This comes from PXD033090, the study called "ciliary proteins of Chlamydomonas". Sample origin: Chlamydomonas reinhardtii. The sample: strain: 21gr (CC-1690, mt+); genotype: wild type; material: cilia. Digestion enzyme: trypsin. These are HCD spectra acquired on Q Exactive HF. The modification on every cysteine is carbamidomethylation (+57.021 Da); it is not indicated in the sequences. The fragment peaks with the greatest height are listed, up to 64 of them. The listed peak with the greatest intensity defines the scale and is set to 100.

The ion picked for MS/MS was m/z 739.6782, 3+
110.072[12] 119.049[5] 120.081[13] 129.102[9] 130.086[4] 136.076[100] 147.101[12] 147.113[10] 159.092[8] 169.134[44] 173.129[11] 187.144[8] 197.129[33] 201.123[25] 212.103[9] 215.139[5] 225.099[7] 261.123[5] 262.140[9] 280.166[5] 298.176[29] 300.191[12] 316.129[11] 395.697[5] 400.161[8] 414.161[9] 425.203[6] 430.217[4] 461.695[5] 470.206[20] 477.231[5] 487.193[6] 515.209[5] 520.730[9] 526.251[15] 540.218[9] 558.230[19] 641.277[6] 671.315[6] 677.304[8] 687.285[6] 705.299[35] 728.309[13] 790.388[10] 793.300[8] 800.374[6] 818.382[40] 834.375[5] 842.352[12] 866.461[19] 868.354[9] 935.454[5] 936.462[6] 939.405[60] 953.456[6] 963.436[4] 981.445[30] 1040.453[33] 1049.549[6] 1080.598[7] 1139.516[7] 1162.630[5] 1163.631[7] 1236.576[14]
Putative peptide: FDHSAFIYPVTPNSDTYDK
Conf.: 0.99
Mods: none | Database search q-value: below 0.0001 | Neutral mass: 2216.013 Da | Order taken from the database: F1-H3
Annotated peaks: 136.076 Imm-Y, 939.405 y8, 169.134 internal PV-CO, 818.382 b7, 705.299 b6, 197.129 internal PV, 1040.453 y9, 981.445 b8, 298.176 internal PVT, 201.123 internal VT, 470.206 y8²⁺, 558.230 b5, 526.251 y4, 1236.576 y11, 728.309 y6, 120.081 Imm-F, 842.352 y7, 110.072 Imm-H, 173.129 internal VT-CO, 790.388 a7, 147.113 y1, 262.140 y2, 414.161 internal PNSD, 540.218 b5-H2O, 129.102 y1-H2O, 520.730 y9²⁺, 212.103 internal PN, 677.304 a6, 400.161 b3, 1139.516 y10, 225.099 internal HS, 425.203 y3, 487.193 b4, 641.277 y5, 800.374 b7-H2O, 953.456 a8, 687.285 b6-H2O, 515.209 internal PNSDT, 261.123 internal YP, 280.166 internal PVT-H2O, 461.695 y8-NH3²⁺, 963.436 b8-H2O, 130.086 y1-NH3